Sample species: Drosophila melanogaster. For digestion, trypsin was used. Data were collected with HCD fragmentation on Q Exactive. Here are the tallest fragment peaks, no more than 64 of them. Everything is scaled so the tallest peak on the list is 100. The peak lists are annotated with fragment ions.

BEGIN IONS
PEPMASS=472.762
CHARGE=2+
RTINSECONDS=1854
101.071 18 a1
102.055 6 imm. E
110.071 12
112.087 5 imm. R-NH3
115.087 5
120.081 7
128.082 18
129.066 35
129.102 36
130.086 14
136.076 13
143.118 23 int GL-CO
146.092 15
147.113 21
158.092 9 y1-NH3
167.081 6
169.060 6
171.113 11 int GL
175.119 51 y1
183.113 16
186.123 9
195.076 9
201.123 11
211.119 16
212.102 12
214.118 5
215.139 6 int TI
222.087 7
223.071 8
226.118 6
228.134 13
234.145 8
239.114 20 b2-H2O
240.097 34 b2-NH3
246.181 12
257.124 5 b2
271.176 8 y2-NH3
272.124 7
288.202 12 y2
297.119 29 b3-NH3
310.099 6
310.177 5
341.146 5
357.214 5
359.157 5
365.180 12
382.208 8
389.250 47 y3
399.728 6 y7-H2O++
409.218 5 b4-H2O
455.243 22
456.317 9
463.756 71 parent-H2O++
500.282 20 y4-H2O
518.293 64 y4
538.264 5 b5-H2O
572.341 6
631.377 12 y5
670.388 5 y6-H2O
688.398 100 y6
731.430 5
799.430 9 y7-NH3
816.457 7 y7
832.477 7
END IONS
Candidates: {"QQGLETIR": 0.99}
Elemental formula: C39H69N13O14; Calculated mass: 943.5087 Da; Matched intensity: 58%; Bond coverage: 7 of 7; Measured neutral mass: 943.509 Da; Residues the ladder does not order: none